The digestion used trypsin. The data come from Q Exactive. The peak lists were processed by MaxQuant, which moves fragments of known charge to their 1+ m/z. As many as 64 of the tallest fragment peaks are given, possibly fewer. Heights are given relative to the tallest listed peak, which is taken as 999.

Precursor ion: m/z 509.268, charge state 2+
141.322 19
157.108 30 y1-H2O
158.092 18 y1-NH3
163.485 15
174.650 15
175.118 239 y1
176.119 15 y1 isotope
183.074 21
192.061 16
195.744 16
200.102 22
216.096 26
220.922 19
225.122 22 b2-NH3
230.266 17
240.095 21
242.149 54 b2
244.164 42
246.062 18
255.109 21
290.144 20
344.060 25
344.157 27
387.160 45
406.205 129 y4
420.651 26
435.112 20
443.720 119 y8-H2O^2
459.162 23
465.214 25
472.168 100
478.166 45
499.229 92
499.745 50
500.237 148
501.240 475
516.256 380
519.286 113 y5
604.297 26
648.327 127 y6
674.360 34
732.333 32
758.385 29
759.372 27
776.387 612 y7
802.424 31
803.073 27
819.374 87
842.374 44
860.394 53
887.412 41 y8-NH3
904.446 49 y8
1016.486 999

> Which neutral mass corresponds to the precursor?
Using (m/z − 1.00728) × 2, the mass is 1016.521 Da.

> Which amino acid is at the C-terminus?
R (arginine).

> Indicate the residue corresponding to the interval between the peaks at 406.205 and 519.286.
Gap of 113.081 observed, consistent with residue mass 113.084 for leucine or isoleucine (L/I).

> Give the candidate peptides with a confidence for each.
1) IQQELSSGR: high

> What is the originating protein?
Protein SON (SON, P18583), residues 20 to 28.

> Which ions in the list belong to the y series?
y1, y4, y5, y6, y7 and y8.